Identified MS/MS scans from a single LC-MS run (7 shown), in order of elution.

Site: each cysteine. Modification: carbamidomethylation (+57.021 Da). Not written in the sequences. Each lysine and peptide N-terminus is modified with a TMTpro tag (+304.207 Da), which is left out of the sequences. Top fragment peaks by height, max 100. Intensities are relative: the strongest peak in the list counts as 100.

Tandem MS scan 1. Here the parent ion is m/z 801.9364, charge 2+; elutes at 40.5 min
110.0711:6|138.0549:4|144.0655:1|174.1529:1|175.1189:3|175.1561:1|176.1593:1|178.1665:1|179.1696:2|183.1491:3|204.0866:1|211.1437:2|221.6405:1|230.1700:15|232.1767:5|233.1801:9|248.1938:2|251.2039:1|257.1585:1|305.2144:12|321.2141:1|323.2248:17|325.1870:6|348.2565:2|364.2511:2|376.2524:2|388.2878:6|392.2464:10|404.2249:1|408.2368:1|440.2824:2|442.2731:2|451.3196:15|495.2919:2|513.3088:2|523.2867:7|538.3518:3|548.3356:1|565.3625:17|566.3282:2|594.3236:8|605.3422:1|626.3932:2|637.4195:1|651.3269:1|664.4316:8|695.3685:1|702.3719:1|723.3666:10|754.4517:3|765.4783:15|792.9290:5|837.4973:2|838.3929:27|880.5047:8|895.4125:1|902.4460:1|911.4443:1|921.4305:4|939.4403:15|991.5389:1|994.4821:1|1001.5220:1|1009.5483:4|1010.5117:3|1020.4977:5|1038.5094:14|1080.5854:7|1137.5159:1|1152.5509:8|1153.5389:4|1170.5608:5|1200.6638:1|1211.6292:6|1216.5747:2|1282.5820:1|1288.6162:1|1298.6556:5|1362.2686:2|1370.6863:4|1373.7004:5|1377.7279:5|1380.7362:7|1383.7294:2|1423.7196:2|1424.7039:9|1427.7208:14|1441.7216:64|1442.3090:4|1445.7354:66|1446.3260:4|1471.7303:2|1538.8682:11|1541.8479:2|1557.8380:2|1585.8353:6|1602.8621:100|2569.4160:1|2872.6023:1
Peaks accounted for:
* 305.2144 = whole tag
* 364.2511 = a1
* 392.2464 = b1
* 451.3196 = y1
* 495.2919 = a2
* 523.2867 = b2
* 548.3356 = y2-NH3
* 565.3625 = y2
* 566.3282 = a3
* 594.3236 = b3
* 664.4316 = y3
* 695.3685 = a4
* 723.3666 = b4
* 765.4783 = y4
* 792.9290 = parent-H2O^2
* 838.3929 = b5
* 880.5047 = y5
* 911.4443 = a6
* 921.4305 = b6-H2O
* 939.4403 = b6
* 991.5389 = y6-H2O
* 1009.5483 = y6
* 1010.5117 = a7
* 1020.4977 = b7-H2O
* 1038.5094 = b7
* 1080.5854 = y7
* 1152.5509 = b8
* 1211.6292 = y8
* 1602.8621 = parent
Best candidate: SMAEDTVNK
Estimated probability: 99%

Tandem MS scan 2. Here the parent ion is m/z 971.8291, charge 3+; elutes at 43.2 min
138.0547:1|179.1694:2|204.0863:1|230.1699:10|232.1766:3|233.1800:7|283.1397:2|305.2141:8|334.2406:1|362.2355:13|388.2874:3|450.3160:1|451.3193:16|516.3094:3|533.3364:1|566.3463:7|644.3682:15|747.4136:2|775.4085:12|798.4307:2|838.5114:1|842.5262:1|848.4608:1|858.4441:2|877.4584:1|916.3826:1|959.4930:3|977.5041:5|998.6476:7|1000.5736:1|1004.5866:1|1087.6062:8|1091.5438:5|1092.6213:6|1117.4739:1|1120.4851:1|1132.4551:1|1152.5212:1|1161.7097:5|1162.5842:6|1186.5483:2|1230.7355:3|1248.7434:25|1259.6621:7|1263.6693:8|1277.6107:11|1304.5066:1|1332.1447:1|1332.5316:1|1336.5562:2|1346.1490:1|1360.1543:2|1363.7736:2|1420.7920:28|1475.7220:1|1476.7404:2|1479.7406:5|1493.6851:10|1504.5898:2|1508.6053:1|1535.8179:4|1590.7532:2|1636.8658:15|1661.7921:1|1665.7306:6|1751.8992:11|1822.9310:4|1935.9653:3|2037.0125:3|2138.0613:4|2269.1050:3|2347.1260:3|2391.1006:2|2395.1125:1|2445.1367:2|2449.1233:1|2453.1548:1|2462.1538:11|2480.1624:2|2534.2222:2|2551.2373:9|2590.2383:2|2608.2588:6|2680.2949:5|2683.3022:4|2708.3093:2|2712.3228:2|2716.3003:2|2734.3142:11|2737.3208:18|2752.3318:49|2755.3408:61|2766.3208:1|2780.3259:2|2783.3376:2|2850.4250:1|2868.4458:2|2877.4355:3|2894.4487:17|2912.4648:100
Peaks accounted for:
* 283.1397 = PGQ internal
* 305.2141 = whole tag
* 334.2406 = a1
* 362.2355 = b1
* 451.3193 = y1
* 516.3094 = b3
* 566.3463 = y2
* 644.3682 = b4
* 747.4136 = a5
* 775.4085 = b5
* 798.4307 = DSYK internal
* 858.4441 = b6-H2O
* 959.4930 = b7-H2O
* 977.5041 = b7
* 998.6476 = y3
* 1091.5438 = b8
* 1161.7097 = y4
* 1162.5842 = b9
* 1230.7355 = y5-H2O
* 1248.7434 = y5
* 1277.6107 = b10
* 1363.7736 = y6
* 1420.7920 = y7
* 1493.6851 = b12
* 1535.8179 = y8
* 1636.8658 = y9
* 1665.7306 = b14
* 1751.8992 = y10
* 1822.9310 = y11
* 2445.1367 = b18-H2O
* 2534.2222 = y18-H2O
Best candidate: GPGQMTTNADTDGDSYKDK
Estimated probability: 99%

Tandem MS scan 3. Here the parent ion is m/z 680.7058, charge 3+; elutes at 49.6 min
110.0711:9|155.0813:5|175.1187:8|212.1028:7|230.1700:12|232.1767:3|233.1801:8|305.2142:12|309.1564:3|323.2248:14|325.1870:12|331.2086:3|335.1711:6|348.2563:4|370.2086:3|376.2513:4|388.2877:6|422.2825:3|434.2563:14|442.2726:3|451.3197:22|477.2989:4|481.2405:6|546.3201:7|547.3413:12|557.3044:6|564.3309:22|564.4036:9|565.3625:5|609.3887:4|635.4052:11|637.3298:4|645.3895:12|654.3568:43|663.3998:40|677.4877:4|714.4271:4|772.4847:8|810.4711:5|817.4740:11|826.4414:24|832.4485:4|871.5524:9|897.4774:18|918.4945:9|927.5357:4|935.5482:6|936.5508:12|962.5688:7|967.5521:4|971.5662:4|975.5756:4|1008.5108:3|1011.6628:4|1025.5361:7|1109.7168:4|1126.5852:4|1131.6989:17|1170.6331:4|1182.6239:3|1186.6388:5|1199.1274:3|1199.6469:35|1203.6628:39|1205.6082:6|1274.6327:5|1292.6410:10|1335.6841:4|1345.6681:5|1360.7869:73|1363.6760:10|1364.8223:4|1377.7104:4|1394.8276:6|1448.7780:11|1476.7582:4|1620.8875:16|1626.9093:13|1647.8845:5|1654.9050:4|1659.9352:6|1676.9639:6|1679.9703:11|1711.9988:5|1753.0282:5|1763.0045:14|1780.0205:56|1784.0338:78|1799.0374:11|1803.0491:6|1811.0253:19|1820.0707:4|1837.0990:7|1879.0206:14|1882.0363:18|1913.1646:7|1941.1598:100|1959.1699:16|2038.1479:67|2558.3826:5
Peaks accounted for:
* 175.1187 = y1
* 305.2142 = whole tag
* 331.2086 = y3
* 348.2563 = a1
* 376.2513 = b1
* 477.2989 = b2
* 546.3201 = b3-H2O
* 557.3044 = y5
* 564.3309 = b3
* 635.4052 = a4
* 637.3298 = y6-NH3
* 645.3895 = b4-H2O
* 654.3568 = y6
* 663.3998 = b4
* 817.4740 = b6
* 826.4414 = y8
* 897.4774 = y9
* 1008.5108 = y10-NH3
* 1025.5361 = y10
* 1126.5852 = y11
* 1377.7104 = y14
Best candidate: ATSVPGPTQATAPPEVGR
Estimated probability: 99%
Probably mixed in: RDVAGDASESALLK (3+), giving y1 451.3197, y2 564.4036, y3 677.4877, b6 918.4945, b9 1205.6082, b10 1292.6410, b11 1363.6760, b12 1476.7582

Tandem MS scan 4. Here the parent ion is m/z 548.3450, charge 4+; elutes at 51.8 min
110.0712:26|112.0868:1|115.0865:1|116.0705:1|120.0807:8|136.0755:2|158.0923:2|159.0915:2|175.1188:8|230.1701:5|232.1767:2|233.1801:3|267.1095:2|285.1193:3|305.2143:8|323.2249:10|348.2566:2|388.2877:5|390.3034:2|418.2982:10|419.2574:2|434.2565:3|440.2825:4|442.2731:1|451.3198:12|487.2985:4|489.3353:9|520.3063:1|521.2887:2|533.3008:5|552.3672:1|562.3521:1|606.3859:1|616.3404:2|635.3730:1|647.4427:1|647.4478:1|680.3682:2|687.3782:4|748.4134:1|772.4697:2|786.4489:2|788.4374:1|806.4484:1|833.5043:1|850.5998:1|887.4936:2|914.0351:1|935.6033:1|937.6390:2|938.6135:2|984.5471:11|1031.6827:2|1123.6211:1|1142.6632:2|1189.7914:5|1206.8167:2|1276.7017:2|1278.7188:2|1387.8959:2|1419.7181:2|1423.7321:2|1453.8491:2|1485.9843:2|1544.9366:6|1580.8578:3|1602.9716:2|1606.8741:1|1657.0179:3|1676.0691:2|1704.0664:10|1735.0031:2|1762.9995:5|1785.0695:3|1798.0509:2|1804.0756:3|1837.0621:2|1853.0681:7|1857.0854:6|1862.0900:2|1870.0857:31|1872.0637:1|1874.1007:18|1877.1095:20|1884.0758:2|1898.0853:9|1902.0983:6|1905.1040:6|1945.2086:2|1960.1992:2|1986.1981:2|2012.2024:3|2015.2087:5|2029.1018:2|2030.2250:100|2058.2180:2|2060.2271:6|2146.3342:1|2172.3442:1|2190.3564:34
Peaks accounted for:
* 112.0868 = imm R-NH3
* 158.0923 = y1-NH3
* 175.1188 = y1
* 305.2143 = whole tag
* 487.2985 = y4
* 606.3859 = b11^3
* 616.3404 = y5
* 687.3782 = y6
* 786.4489 = y7
* 850.5998 = b2
* 887.4936 = y8
* 937.6390 = b3
* 984.5471 = y9
* 1123.6211 = y10-NH3
* 1189.7914 = b5-NH3
* 1206.8167 = b5
* 1387.8959 = b7-NH3
* 1453.8491 = y13
* 1485.9843 = b8-H2O
* 1676.0691 = a10
* 1704.0664 = b10
* 1945.2086 = b12
* 2190.3564 = parent
Best candidate: KLSLRPTVAELQAR
Estimated probability: 90%

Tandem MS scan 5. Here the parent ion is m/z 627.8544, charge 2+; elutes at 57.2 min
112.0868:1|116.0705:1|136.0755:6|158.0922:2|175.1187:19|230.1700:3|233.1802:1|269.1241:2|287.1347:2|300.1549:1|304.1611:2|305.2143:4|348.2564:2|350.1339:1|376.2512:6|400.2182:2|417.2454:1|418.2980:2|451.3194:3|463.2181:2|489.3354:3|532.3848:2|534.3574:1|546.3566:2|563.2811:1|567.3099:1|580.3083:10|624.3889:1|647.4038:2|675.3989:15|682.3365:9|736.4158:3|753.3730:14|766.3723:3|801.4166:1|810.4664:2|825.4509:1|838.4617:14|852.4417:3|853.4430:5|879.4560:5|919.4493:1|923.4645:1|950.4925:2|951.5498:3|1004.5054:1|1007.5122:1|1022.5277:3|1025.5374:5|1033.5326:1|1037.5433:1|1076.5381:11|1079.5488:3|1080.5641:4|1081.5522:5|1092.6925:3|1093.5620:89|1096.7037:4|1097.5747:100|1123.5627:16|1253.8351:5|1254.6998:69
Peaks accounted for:
* 112.0868 = imm R-NH3
* 136.0755 = imm Y
* 158.0922 = y1-NH3
* 175.1187 = y1
* 287.1347 = y2-NH3
* 300.1549 = LGE internal
* 304.1611 = y2
* 305.2143 = whole tag
* 348.2564 = a1
* 350.1339 = GEY internal
* 376.2512 = b1
* 400.2182 = y3-NH3
* 417.2454 = y3
* 463.2181 = LGEY internal
* 489.3354 = b2
* 546.3566 = b3
* 563.2811 = y4-NH3
* 580.3083 = y4
* 647.4038 = a4
* 675.3989 = b4
* 766.3723 = y6
* 810.4664 = a5
* 838.4617 = b5
* 879.4560 = y7
* 951.5498 = b6
* 1254.6998 = parent
Best candidate: ALGEYLER
Estimated probability: 99%

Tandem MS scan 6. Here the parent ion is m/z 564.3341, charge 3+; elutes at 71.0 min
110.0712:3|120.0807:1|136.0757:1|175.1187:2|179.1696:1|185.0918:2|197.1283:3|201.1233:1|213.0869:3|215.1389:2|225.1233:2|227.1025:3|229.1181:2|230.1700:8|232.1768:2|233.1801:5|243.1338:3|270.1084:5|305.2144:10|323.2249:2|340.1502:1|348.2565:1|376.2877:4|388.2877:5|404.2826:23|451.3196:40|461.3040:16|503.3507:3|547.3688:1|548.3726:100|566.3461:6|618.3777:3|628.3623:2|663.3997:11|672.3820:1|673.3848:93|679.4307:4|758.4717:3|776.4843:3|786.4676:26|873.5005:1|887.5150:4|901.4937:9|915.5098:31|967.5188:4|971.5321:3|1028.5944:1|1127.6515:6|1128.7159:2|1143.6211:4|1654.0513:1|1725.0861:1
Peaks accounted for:
* 185.0918 = PD-CO internal
* 201.1233 = DL-CO internal
* 213.0869 = PD internal
* 215.1389 = LE-CO internal
* 225.1233 = LE-H2O internal
* 229.1181 = DL internal
* 243.1338 = LE internal
* 270.1084 = GPD internal
* 305.2144 = whole tag
* 376.2877 = a1
* 404.2826 = b1
* 451.3196 = y1
* 461.3040 = b2
* 548.3726 = y2
* 663.3997 = y3
* 673.3848 = b4
* 758.4717 = y4-H2O
* 776.4843 = y4
* 786.4676 = b5
* 887.5150 = y5-H2O
* 915.5098 = b6
* 1028.5944 = b7
* 1143.6211 = b8
Best candidate: VGPDLELDPK
Estimated probability: 99%

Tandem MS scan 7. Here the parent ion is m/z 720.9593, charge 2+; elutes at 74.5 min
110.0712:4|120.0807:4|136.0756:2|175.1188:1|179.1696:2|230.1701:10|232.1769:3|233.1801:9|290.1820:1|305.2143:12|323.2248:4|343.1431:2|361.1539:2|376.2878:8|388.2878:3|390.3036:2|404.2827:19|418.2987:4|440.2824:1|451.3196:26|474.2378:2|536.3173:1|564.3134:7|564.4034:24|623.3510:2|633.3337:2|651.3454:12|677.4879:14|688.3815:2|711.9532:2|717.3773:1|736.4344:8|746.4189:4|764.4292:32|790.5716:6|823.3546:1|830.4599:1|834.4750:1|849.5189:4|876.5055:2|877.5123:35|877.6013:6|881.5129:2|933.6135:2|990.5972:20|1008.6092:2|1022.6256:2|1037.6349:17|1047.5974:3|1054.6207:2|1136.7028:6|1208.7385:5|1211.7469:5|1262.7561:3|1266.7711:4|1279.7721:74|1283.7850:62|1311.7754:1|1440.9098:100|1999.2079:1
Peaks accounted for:
* 305.2143 = whole tag
* 343.1431 = CSL-H2O internal
* 361.1539 = CSL internal
* 376.2878 = a1
* 404.2827 = b1
* 451.3196 = y1
* 474.2378 = CSLI internal
* 536.3173 = a2
* 564.3134 = b2
* 564.4034 = y2
* 623.3510 = a3
* 633.3337 = b3-H2O
* 651.3454 = b3
* 677.4879 = y3
* 711.9532 = parent-H2O^2
* 736.4344 = a4
* 746.4189 = b4-H2O
* 764.4292 = b4
* 790.5716 = y4
* 849.5189 = a5
* 877.5123 = b5
* 877.6013 = y5
* 990.5972 = b6
* 1037.6349 = y6
* 1440.9098 = parent
Best candidate: VCSLILK
Estimated probability: 99%

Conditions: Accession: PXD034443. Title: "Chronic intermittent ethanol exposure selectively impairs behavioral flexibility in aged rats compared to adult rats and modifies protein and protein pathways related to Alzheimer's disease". The sample was taken from Rattus norvegicus. Sample details: material: hippocampus; time: aged (70 weeks old at start); tmt mix: ethanol gavage and water gavage rats; fraction: 21. Proteolytic enzyme: trypsin. Measurements were performed with Q Exactive HF as the instrument.